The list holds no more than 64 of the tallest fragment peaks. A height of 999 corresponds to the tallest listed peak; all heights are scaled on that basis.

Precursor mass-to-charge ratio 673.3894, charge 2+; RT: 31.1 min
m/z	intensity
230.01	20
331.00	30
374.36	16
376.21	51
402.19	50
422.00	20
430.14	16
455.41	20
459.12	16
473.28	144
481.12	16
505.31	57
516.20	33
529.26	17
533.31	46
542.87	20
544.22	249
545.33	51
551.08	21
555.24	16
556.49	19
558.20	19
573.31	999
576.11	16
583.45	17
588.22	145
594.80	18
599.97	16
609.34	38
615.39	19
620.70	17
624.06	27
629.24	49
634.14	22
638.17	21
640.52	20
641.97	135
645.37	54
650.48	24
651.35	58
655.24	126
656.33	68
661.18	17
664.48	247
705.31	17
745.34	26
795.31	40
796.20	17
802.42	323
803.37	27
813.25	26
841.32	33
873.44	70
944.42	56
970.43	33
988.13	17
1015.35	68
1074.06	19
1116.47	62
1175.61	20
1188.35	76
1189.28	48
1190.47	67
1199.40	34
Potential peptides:
1) (+229.16)-GGEELSAPK(+229.16), possible, 45%
Observed mass: 1344.764 Da
Labelled peaks: 376.21 y1 | 473.28 y2 or b3 | 544.22 y3 | 545.33 y3+i | 664.48 precursor-H2O^2 | 802.42 b6 | 803.37 b6+i | 970.43 b8

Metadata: Organism: Mus musculus. Experimental condition: material: jejunal tissue. The protein sample was treated with trypsin for digestion. Run on Orbitrap Fusion Lumos, fragmented with CID. Expect fragment mass errors of up to 0.5 m/z.